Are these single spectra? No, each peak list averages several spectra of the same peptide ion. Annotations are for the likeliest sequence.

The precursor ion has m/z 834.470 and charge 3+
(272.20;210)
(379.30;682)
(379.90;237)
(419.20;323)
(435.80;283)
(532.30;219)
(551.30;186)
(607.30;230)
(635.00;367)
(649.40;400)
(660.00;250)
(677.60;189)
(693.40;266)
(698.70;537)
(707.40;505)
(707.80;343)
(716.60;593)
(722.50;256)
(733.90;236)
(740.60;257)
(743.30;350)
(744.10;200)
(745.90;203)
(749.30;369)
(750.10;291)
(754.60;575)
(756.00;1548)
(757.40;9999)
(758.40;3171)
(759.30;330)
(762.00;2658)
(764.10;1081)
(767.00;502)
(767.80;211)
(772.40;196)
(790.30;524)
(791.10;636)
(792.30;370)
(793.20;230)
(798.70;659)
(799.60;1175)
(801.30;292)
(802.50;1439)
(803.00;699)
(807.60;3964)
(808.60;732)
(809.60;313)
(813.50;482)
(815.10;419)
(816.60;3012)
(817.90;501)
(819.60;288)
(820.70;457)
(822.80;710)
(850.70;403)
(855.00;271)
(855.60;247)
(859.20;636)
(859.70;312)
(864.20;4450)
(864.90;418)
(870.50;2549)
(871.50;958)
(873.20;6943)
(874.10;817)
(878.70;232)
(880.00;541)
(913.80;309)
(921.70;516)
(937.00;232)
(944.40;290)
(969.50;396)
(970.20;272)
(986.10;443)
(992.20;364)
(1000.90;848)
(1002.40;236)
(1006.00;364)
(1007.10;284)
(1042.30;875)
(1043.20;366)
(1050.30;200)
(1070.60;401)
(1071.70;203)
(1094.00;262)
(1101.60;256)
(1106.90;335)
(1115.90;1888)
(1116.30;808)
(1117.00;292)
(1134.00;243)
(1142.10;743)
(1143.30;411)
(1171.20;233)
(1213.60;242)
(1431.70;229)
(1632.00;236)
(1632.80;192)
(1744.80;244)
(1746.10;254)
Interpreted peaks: 757.40 [y6], 873.20 [b16²⁺], 864.20 [b16-H2O²⁺], 807.60 [b15-H2O²⁺], 758.40 [y6 13C], 816.60 [b15²⁺], 762.00 [y20³⁺], 870.50 [y7], 1115.90 [b20²⁺], 756.00 [y20-H2O³⁺], 871.50 [y7 13C], 1042.30 [b19²⁺], 1000.90 [y17²⁺], 1142.10 [y20²⁺], 716.60 [b13²⁺], 880.00 [y15²⁺], 921.70 [b17²⁺], 1070.60 [y9], 969.50 [y8], 743.30 [b7], 419.20 [y3], 660.00 [b12²⁺], 1632.00 [b15], 1431.70 [b13], 532.30 [y4], 272.20 [y2], 1071.70 [y9 13C], 1050.30 [y18²⁺], 1632.80 [b15 13C]
Suggested sequence: AFPSVQLPLDHLLTVLPQLM(ox)PR
How sure: 99%
Mods: oxidation on M20
Formula: C116H189N29O30S
Theoretical neutral mass: 2500.3876 Da
Bonds covered: 13 of 21
From protein: Uncharacterized FAD-binding protein C12C2.03c (SPBC12C2.03c, Q09744)

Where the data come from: Species: Schizosaccharomyces pombe. MS2 fragmentation method: CID. Fragments were measured at unit resolution, so match them within 0.5 m/z.